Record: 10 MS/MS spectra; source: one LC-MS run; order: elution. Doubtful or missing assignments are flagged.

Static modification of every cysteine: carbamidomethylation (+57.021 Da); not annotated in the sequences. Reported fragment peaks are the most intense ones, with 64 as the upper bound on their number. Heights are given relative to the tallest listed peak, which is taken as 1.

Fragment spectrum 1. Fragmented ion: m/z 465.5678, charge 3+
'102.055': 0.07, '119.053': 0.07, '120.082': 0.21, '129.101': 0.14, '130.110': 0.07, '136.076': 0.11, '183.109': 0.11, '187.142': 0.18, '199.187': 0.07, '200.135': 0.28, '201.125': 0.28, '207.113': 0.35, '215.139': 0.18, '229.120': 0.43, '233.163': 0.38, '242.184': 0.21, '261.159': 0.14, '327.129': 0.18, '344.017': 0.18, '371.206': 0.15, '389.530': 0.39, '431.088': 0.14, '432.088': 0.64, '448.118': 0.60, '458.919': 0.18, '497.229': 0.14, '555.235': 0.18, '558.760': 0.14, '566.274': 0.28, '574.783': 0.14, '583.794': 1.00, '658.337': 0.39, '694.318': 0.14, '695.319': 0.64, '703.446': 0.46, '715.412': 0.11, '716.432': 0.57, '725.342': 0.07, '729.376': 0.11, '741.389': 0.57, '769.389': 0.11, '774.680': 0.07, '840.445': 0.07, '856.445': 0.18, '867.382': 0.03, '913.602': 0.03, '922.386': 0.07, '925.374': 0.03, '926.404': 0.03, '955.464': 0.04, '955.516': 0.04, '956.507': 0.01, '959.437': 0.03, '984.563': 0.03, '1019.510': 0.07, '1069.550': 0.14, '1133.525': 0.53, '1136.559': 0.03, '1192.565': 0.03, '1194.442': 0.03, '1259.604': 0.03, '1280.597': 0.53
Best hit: IDPNDVAAEVHSK, probability 0.90
Chemical formula: C59H95N17O22 | Bonds covered: 5 of 12
Fragment ions: 583.79 = y11 2+, 741.39 = y7, 229.12 = b2, 389.53 = y11 3+, 201.13 = a2, 327.13 = int(DPN), 555.24 = b5, 371.21 = y3, 129.10 = y1-H2O, 574.78 = y11-H2O 2+, 102.06 = imm(E), 725.34 = b7, 840.45 = y8

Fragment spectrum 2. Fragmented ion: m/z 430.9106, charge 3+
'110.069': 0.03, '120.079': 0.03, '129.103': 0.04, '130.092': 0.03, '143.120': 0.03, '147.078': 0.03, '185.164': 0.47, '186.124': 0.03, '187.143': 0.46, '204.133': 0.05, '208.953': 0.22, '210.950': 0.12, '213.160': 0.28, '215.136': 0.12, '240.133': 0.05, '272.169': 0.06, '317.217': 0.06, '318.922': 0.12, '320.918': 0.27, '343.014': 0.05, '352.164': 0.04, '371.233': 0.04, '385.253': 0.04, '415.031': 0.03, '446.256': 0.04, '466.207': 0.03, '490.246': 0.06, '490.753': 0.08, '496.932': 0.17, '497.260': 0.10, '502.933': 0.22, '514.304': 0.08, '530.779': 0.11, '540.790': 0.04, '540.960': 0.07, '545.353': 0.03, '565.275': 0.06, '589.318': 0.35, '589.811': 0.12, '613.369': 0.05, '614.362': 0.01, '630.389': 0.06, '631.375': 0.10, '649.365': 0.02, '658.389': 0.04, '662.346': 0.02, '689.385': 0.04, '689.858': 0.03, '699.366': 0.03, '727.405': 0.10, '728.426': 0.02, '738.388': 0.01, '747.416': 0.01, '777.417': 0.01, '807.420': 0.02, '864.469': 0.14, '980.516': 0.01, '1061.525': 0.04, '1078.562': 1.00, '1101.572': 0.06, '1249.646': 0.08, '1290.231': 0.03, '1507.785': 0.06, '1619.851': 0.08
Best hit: LVVDHNVELPR, probability 0.99
Chemical formula: C57H95N17O17 | Bonds covered: 9 of 10
Fragment ions: 1078.56 = y9, 185.16 = a2, 589.32 = y10 2+, 213.16 = b2, 864.47 = y7, 530.78 = y9-H2O 2+, 727.41 = y6, 514.30 = y4, 490.25 = y8 2+, 272.17 = y2, 613.37 = y5, 1061.53 = y9-NH3, 385.25 = y3, 466.21 = int(VDHN), 110.07 = imm(H), 777.42 = b7

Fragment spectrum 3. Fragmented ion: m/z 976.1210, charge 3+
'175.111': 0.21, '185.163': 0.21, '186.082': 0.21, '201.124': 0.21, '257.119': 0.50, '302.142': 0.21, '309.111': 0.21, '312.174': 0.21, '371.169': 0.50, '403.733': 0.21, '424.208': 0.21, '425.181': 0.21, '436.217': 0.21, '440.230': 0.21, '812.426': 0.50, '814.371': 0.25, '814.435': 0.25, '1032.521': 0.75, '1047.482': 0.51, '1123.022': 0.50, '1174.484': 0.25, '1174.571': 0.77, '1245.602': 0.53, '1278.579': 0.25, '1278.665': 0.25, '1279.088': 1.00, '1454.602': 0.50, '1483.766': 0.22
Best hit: ANANPSQQQADQNNSIAQAYLDQSGHR, probability 0.60 or anything else, probability 0.40
Fragment ions: 1174.57 = y10, 1245.60 = y11, 371.17 = b4, 1278.58 = y23 2+, 312.17 = y2

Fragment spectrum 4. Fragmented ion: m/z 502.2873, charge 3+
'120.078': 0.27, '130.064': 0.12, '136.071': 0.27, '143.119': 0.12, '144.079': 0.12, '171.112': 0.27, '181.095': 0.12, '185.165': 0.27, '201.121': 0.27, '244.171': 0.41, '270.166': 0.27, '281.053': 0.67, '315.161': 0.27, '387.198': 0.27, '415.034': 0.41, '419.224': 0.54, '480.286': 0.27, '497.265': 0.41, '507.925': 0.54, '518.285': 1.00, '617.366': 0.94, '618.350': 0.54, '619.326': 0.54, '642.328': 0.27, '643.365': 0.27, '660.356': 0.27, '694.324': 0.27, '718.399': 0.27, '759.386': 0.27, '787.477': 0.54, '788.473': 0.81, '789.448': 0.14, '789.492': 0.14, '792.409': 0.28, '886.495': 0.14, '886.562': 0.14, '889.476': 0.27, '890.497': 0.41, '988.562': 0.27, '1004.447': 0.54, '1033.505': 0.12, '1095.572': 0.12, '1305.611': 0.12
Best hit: TKQNFVGLVVSQGK, probability 0.90
Chemical formula: C67H113N19O20 | Bonds covered: 5 of 13
Fragment ions: 518.29 = y5, 617.37 = y6, 419.22 = y4, 619.33 = b5, 787.48 = y8, 120.08 = imm(F), 315.16 = y3-NH3, 718.40 = b6

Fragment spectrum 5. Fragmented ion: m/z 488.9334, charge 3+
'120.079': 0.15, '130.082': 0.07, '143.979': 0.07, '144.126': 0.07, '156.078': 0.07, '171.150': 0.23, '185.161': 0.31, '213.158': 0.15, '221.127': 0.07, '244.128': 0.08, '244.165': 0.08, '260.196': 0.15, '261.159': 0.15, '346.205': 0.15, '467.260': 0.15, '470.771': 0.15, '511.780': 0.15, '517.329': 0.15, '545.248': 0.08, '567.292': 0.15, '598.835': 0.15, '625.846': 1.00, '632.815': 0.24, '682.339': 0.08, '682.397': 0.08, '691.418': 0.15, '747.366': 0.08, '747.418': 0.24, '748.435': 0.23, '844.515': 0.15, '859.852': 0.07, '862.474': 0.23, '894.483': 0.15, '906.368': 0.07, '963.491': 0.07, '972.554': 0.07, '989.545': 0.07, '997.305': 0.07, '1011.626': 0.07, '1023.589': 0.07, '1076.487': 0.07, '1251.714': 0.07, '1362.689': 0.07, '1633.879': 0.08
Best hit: YSPQQIGGFILNK, probability 0.90
Chemical formula: C68H105N17O19 | Bonds covered: 4 of 12
Fragment ions: 748.44 = y7, 120.08 = imm(F), 261.16 = y2, 346.21 = y6 2+, 691.42 = y6, 244.13 = y2-NH3, 244.17 = y4 2+, 972.55 = y9-NH3

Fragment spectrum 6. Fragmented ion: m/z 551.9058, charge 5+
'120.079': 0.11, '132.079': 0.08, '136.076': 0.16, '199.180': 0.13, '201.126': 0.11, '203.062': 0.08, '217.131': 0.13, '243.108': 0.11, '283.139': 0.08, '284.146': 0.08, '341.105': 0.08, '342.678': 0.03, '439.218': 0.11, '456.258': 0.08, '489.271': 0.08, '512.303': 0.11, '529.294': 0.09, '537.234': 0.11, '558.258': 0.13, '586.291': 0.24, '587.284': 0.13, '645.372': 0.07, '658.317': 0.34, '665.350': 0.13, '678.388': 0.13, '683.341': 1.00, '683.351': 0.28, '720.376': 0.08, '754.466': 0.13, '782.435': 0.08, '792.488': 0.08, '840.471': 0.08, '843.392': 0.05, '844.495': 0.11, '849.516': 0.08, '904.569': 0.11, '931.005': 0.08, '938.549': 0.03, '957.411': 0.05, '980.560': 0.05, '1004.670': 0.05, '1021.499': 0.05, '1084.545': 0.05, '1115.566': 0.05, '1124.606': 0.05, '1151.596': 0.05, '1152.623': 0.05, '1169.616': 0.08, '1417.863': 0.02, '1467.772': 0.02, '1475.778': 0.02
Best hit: LSNQDLGDKVVIIAHKELVPFYEK, probability 0.90
Chemical formula: C127H203N31O37 | Bonds covered: 10 of 23
Fragment ions: 683.34 = y5, 586.29 = y4, 136.08 = imm(Y), 558.26 = b5, 120.08 = imm(F), 201.13 = b2, 439.22 = y3, 537.23 = int(PFYE), 529.29 = y23 5+, 931.01 = b17 2+, 1169.62 = b11, 843.39 = b8, 1151.60 = b11-H2O, 1152.62 = y9

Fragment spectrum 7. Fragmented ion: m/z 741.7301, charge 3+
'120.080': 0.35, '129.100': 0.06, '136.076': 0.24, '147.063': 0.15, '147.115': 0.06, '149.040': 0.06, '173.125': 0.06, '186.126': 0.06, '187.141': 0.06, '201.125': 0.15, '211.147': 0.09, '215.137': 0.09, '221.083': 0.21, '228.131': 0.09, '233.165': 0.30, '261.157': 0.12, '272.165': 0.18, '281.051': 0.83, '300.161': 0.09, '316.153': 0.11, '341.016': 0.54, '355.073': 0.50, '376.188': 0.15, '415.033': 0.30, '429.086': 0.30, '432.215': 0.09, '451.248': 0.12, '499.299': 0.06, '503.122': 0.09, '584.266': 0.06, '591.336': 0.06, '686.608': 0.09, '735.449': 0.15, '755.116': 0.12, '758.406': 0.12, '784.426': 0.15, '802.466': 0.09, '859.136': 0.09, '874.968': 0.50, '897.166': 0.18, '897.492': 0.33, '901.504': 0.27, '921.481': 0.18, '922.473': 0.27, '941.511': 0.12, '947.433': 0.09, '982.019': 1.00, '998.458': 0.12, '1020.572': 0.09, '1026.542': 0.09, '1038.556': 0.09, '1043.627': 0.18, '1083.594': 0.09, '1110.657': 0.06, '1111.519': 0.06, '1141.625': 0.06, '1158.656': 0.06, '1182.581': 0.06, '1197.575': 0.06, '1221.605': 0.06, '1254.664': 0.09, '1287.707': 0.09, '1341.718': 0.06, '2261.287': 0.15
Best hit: FIDVYNAIEDIKANTNKVR, probability 0.90
Chemical formula: C99H159N27O31 | Bonds covered: 8 of 18
Fragment ions: 982.02 = y17 2+, 874.97 = y15 2+, 120.08 = imm(F), 233.17 = a2, 136.08 = imm(Y), 1043.63 = y9, 376.19 = b3, 784.43 = y14-H2O 2+, 261.16 = b2, 802.47 = y7, 1038.56 = y18 2+, 1287.71 = y11, 499.30 = y4-NH3, 1141.63 = y10-NH3, 1158.66 = y10

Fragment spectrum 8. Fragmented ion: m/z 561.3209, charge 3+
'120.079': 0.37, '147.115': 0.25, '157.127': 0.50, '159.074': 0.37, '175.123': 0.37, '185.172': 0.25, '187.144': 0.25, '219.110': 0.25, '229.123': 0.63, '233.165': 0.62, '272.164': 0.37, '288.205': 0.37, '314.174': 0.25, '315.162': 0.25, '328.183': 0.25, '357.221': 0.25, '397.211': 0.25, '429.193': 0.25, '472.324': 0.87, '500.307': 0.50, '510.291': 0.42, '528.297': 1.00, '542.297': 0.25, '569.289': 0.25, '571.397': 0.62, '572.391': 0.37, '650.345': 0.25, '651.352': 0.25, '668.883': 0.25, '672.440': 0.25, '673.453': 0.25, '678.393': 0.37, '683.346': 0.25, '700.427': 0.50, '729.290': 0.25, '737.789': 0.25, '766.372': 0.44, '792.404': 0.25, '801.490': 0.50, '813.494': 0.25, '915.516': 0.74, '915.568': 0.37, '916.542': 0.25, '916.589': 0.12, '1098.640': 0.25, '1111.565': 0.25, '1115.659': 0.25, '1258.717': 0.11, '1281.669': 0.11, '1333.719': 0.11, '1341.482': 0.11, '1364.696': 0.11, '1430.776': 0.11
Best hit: IDVPAATVNETVAILR, probability 0.99
Chemical formula: C74H128N20O24 | Bonds covered: 9 of 15
Fragment ions: 472.32 = y4, 915.52 = y8, 571.40 = y5, 801.49 = y7, 288.21 = y2, 328.18 = b3, 650.35 = b7-H2O, 668.88 = y13-H2O 2+, 672.44 = y6, 1111.57 = b11, 1115.66 = y10, 1281.67 = b13

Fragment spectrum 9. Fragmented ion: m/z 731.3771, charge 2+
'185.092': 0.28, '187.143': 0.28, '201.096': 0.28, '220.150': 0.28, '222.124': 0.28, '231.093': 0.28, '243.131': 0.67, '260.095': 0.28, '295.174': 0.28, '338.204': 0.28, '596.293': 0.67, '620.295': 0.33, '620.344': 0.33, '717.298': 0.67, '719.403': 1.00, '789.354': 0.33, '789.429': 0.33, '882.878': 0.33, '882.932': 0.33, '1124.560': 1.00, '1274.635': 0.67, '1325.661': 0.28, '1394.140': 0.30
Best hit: (pyro)-QLIEEFVEESKK, probability 0.90
Chemical formula: C66H104N14O23 | Bonds covered: 3 of 11
Fragment ions: 719.40 = y6, 1124.56 = y9, 596.29 = b5, 338.20 = b3

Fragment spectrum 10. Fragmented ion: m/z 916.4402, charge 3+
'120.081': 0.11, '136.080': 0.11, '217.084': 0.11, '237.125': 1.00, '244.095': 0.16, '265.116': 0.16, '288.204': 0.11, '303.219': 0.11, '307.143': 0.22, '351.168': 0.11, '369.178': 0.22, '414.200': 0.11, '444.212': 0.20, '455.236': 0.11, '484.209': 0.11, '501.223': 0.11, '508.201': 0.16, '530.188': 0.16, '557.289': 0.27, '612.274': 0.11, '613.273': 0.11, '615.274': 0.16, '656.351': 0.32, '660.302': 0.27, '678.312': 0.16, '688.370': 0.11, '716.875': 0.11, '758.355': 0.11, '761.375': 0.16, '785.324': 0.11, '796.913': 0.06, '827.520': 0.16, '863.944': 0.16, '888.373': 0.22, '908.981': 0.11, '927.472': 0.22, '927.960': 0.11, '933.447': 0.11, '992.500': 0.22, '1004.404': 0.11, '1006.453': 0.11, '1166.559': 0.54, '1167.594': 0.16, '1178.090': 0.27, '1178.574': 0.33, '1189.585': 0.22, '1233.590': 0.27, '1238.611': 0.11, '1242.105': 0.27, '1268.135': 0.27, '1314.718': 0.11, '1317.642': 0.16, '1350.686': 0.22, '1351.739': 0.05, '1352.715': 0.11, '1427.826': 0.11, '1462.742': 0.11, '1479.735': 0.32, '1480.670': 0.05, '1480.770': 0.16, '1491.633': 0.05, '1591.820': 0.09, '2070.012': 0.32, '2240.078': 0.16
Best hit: TYQDGLSEQFVELASEFFVLHCK, probability 0.99
Chemical formula: C125H183N29O39S | Bonds covered: 11 of 22
Fragment ions: 237.13 = a2, 1166.56 = y9, 656.35 = y5, 1479.74 = y12, 2070.01 = y17, 557.29 = y4, 660.30 = b6-H2O, 1178.09 = y20 2+, 1233.59 = y21-NH3 2+, 1242.11 = y21 2+, 307.14 = y2, 927.47 = y15 2+, 1350.69 = y11, 244.10 = int(QD), 265.12 = b2, 508.20 = b4, 678.31 = b6, 2240.08 = y19, 120.08 = imm(F), 217.08 = int(SE), 414.20 = int(QDGL), 933.45 = y7-NH3

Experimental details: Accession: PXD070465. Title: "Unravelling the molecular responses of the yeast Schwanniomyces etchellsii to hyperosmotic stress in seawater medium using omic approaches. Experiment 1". Recorded for this sample: organism: Schwanniomyces etchellsii; strain: CECT 11406; material: yeast cells. Cleavage enzyme: trypsin. Acquisition was done on TripleTOF 6600+.